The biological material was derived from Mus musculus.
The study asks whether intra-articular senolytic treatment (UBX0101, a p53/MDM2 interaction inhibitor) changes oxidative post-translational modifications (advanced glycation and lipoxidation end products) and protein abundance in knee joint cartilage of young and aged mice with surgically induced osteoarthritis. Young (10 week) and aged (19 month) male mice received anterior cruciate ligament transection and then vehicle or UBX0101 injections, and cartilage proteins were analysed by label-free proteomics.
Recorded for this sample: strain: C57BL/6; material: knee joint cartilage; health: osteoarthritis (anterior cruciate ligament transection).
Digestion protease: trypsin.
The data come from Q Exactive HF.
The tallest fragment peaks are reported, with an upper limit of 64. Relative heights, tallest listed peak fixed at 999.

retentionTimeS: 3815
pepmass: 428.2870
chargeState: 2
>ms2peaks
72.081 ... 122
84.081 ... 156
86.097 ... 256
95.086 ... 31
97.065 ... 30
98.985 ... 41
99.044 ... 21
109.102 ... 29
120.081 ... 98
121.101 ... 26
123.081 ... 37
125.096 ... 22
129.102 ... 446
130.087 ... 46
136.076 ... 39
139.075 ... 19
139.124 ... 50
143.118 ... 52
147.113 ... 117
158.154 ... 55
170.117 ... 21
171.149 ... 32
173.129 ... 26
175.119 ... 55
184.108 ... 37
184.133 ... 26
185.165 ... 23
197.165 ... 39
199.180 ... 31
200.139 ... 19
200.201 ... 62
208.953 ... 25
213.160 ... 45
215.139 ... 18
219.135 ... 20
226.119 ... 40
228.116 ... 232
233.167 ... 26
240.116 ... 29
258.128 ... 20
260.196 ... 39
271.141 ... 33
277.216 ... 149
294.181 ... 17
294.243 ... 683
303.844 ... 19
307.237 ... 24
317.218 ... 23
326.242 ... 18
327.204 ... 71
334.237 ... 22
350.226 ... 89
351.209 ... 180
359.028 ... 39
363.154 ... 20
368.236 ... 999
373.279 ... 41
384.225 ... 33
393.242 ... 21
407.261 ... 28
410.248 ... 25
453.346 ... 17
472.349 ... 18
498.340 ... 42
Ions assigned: imm. V (72.081), imm. K-NH3 (84.081), imm. L/I (86.097), a(1) (129.102), y(1)-NH3 (130.087), y(1) (147.113), y(2) (260.196), b(2) (271.141), internal-LVI (326.242), internal-NLV (327.204), y(3) (373.279), b(3) (384.225), y(4) (472.349)
Match: [+57.0215]-VNLVIIK
Confidence: likely, 65%